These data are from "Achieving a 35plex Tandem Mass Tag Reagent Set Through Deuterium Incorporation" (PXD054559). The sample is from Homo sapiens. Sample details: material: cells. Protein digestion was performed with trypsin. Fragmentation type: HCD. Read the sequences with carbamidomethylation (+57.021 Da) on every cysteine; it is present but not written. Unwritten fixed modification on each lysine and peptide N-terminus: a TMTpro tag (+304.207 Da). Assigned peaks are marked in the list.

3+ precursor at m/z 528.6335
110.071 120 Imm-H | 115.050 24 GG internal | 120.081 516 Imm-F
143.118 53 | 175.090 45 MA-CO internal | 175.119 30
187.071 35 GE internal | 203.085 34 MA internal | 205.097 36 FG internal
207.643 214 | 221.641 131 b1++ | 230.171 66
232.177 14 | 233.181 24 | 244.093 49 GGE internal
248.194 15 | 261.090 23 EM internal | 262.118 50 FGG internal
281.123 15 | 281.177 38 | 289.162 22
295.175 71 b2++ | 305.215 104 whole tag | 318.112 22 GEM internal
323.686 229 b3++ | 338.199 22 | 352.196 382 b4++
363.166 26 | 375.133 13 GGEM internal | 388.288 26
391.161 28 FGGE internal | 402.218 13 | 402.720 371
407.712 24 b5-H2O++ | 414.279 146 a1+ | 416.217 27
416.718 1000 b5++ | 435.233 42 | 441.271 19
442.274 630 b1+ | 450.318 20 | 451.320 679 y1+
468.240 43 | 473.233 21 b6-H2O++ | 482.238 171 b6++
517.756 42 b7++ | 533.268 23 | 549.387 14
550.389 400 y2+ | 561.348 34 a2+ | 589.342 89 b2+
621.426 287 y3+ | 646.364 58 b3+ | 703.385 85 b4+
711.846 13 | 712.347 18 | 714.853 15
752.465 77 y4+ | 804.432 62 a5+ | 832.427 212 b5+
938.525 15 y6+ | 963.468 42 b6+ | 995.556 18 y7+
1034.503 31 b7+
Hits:
1. HFGGEMAVK, probability 99%
Calculated mass: 1582.8787 Da
Precursor mass error: -0.0 ppm
Matched intensity: 84%
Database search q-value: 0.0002
Source protein: TATA-binding protein-associated factor 172 (BTAF1, O14981)
Protein positions: 1037-1045
Taxon: Homo sapiens
Residues whose order the peaks leave open: none